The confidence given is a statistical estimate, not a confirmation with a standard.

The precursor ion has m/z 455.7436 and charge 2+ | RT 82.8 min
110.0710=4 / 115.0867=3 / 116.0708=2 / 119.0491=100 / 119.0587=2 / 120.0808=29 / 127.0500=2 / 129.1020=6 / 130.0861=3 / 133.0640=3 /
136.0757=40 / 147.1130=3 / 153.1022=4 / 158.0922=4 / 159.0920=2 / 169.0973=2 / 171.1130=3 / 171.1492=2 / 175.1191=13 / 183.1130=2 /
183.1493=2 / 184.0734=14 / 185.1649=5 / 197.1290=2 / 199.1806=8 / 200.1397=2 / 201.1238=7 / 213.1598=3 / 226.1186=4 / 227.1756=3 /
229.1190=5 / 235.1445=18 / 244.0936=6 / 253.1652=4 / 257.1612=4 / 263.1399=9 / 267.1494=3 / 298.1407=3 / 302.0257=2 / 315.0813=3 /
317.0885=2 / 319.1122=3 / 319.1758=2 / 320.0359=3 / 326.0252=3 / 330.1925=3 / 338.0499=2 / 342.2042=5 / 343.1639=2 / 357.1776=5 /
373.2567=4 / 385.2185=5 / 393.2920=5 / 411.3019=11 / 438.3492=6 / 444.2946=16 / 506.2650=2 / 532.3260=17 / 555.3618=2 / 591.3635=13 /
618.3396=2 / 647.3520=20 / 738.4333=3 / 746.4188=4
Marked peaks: 175.1191: y1; 373.2567: y3; 444.2946: y4; 591.3635: y5; 738.4333: y6; 158.0922: y1-NH3; 257.1612: y2-NH3; 120.0808: imm(F)
Top candidate: GDFFAVVR
Est. probability: 99%
PTMs: none
Chemical formula: C43H63N11O11
Error: +2.0 ppm
Bonds covered: 5 of 7
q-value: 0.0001
Organism: Mycobacterium tuberculosis
Order not fixed by the main ion series: G1-D2

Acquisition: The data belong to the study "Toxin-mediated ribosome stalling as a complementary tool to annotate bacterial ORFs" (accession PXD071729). Sample: Mycobacterium tuberculosis H37Rv. The study uses induction of the ribosome-stalling toxin VapC4 in Mycobacterium tuberculosis to find newly synthesized proteins and help annotate open reading frames. A vapC4 expression plasmid was induced (or not) with anhydrotetracycline in a parental strain and a vapBC4 deletion strain, and nascent proteins were labelled and enriched. Proteins were cut into peptides with trypsin. Spectrometer: Orbitrap Eclipse.